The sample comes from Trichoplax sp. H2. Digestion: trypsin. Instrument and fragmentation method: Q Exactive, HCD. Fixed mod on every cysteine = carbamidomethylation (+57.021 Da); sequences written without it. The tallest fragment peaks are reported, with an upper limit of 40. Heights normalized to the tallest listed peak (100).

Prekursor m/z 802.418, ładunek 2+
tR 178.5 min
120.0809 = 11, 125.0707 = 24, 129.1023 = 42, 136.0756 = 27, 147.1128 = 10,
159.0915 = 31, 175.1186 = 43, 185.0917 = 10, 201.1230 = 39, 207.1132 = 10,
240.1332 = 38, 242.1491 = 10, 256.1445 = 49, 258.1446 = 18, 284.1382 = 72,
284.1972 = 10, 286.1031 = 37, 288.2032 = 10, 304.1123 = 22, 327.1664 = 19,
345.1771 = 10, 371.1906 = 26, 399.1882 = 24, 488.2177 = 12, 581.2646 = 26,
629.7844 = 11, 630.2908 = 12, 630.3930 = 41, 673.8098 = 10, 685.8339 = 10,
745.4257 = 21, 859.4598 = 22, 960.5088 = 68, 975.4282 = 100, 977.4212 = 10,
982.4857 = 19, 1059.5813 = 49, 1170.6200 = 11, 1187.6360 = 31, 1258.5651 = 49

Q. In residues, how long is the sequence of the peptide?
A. 15 residues.

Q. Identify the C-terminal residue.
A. Arginine (R).

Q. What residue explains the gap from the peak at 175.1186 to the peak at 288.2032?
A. With a residue mass of 113.0841, leucine or isoleucine (L/I) matches the gap of 113.0846.

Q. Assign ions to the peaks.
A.
175.1186 y1
286.1031 b3-H2O
288.2032 y2
304.1123 b3
399.1882 b4-H2O
630.3930 y6
745.4257 y7
859.4598 y8
960.5088 y9
1059.5813 y10
1170.6200 y11-NH3
1187.6360 y11

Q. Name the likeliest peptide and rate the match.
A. ESSIQVTNDGATILR
ID confidence: 0.99
Looks chimeric with: GSLSPWPNSGGICDR [z=2] - b3 258.1446, b4 345.1771, y9 975.4282, y11 1258.5651